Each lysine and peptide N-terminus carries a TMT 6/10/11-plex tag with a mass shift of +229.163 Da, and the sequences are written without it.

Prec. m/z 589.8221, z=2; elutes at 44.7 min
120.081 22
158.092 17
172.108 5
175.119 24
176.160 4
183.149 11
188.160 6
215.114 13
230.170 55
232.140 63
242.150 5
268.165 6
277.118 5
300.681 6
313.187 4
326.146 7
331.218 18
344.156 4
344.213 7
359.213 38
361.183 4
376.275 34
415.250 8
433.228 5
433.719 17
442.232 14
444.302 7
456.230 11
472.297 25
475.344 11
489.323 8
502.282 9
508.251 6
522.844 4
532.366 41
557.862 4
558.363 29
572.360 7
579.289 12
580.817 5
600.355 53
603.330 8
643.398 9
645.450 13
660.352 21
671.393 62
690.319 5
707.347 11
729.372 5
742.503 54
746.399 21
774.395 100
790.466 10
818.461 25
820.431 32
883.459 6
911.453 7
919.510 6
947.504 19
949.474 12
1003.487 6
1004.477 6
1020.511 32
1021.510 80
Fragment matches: 232.140 y2 | 671.393 b4 | 230.170 tag ion | 600.355 b3 | 359.213 b1 | 820.431 y7 | 818.461 b5 | 472.297 b2 | 175.119 y1 | 120.081 immonium F | 947.504 b6 | 331.218 a1 | 158.092 y1-NH3 | 215.114 y2-NH3 | 579.289 y5 | 707.347 y6 | 790.466 a5 | 643.398 a4 | 572.360 a3 | 444.302 a2 | 508.251 y4 | 919.510 a6 | 580.817 precursor-H2O++ | 690.319 y6-NH3 | 313.187 internal LQA | 361.183 y3 | 344.156 y3-NH3
Proposed sequence: ELQAFEGR (confident)
Modifications: only the fixed ones
Molecular formula: C49[13C]4H84N13[15N]O16
Mass error: +0.2 ppm
Matched intensity: 47%
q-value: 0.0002
Protein's organism: Drosophila melanogaster
Observed mass: 1177.630 Da
Probable co-eluting peptide: NASTGNHIPIGVK (3+, m/z 589.35): 376.275 y1 | 415.250 b2 | 475.344 y2 | 502.282 b3 | 532.366 y3 | 603.330 b4 | 645.450 y4 | 660.352 b5 | 742.503 y5 | 774.395 b6 | 911.453 b7

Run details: Derived from Drosophila melanogaster. The peptides result from digestion with trypsin. Acquired on Orbitrap Fusion with HCD.